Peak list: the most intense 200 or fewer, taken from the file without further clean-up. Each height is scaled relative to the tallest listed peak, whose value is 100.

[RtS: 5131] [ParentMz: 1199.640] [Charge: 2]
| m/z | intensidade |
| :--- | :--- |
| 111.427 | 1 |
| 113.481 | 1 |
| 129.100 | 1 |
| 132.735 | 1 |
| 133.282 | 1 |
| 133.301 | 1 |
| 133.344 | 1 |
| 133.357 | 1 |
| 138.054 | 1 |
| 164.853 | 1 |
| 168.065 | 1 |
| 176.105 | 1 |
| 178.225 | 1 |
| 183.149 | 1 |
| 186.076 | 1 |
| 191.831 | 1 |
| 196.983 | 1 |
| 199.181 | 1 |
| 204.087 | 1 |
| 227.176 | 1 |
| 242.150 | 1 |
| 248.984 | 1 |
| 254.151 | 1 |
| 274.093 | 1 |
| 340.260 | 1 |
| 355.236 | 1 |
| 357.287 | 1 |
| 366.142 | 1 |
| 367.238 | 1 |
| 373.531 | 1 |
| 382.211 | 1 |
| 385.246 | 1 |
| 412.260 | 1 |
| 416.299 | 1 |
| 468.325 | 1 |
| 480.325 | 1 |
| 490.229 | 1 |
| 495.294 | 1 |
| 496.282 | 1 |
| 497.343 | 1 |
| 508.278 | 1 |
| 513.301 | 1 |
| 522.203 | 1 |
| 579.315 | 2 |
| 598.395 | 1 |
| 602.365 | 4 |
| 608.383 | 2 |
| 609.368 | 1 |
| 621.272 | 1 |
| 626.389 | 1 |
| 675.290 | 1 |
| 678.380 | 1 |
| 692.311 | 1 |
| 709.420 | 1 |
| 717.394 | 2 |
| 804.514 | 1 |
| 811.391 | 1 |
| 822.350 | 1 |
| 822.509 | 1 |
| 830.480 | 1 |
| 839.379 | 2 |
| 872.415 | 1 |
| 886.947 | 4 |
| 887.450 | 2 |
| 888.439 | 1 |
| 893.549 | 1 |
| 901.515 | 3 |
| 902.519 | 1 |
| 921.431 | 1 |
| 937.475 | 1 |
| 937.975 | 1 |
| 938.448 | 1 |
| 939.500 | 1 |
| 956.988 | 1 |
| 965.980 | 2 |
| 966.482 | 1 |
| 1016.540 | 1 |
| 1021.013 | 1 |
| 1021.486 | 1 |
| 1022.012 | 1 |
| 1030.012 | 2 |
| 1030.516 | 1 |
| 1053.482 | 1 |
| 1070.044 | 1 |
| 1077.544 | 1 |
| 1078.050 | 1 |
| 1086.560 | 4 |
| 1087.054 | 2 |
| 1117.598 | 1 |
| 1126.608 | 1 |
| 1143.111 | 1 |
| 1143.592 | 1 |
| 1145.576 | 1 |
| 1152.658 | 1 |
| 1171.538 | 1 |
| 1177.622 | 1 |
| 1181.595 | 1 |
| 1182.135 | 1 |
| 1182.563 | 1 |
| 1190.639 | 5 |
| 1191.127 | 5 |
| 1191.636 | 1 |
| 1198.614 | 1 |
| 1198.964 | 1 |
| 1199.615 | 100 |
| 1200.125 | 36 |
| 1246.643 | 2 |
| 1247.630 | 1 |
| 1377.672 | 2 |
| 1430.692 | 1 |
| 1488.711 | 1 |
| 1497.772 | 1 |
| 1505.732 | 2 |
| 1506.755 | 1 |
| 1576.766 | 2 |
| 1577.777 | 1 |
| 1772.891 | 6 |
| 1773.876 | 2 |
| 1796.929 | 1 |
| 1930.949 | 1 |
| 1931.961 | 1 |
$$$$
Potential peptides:
* ILLQGTPVAQMTEDAIDGERLK (confidence 99%)
Chemical formula: C103H176N28O35S; Explained intensity: 27%; Bonds covered: 18 of 21; Protein match: Complement C3 (C3, Q2UVX4); Protein's organism: Bos taurus
Fragment ions: 416.299: y3, 602.365: y5, 717.394: y6, 830.480: y7, 901.515: y8, 1016.540: y9, 1145.576: y10, 1246.643: y11, 1377.672: y12, 1505.732: y13, 1576.766: y14, 1772.891: y16, 886.947: y16(2+), 937.475: y17(2+), 1930.949: y18, 965.980: y18(2+), 1030.012: y19(2+), 1086.560: y20(2+), 1143.111: y21(2+), 227.176: b2, 340.260: b3, 468.325: b4, 626.389: b6, 822.509: b8, 893.549: b9, 1152.658: b11, 1497.772: b14, 1796.929: b17, 1070.044: b20(2+), 1488.711: y13-NH3, 956.988: y18-H2O(2+), 1021.013: y19-H2O(2+), 1021.486: y19-NH3(2+), 1077.544: y20-H2O(2+), 608.383: b6-H2O, 609.368: b6-NH3, 804.514: b8-H2O, 1117.598: b21-H2O(2+), 199.181: a2, 598.395: a6, 1190.639: p-H2O(2+), 242.150: LQ internal, 355.236: LLQ internal, 412.260: LLQG internal, 887.450: y16(2+) M+1, 902.519: y8 M+1, 937.975: y17(2+) M+1, 966.482: y18(2+) M+1, 1030.516: y19(2+) M+1, 1078.050: y20-H2O(2+) M+1, 1087.054: y20(2+) M+1, 1577.777: y14 M+1, 1931.961: y18 M+1

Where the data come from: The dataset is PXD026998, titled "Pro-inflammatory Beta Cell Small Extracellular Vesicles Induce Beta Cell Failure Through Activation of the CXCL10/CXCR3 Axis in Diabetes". The origin of the sample is Mus musculus. Recorded for this sample: strain: MIN6; material: small extracellular vesicles from beta cells; treatment: pro-inflammatory cytokines. Digestion protease: trypsin. Instrument: Orbitrap Fusion Lumos, HCD.